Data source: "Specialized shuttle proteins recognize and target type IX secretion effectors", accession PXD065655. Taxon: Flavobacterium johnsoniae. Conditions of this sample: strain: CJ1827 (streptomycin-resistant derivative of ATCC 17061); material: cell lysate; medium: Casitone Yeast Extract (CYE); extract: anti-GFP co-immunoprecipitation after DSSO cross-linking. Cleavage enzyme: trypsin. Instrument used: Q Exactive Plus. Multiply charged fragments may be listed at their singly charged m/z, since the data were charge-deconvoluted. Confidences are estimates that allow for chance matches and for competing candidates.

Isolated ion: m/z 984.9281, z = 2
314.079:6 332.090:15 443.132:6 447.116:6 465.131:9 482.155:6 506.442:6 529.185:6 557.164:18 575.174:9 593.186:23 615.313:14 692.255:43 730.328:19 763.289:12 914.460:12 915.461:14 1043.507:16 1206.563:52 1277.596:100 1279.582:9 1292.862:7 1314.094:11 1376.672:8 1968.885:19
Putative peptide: [+27.9949]-SSM[+15.9949]DQVAYEALDTETHK
Conf.: medium
Alternative assignments: S[+27.9949]SM[+15.9949]DQVAYEALDTETHK - very low; SS[+27.9949]M[+15.9949]DQVAYEALDTETHK - very low
Organism: Flavobacterium johnsoniae; Observed mass: 1967.842 Da
Peak identities for the leading candidate: 332.090 (b3-H2O), 447.116 (b4-H2O), 465.131 (b4), 529.185 (b5-CH4SO), 575.174 (b5-H2O), 593.186 (b5), 615.313 (y5), 692.255 (b6), 730.328 (y6), 763.289 (b7), 914.460 (y8), 1043.507 (y9), 1206.563 (y10), 1277.596 (y11), 1376.672 (y12)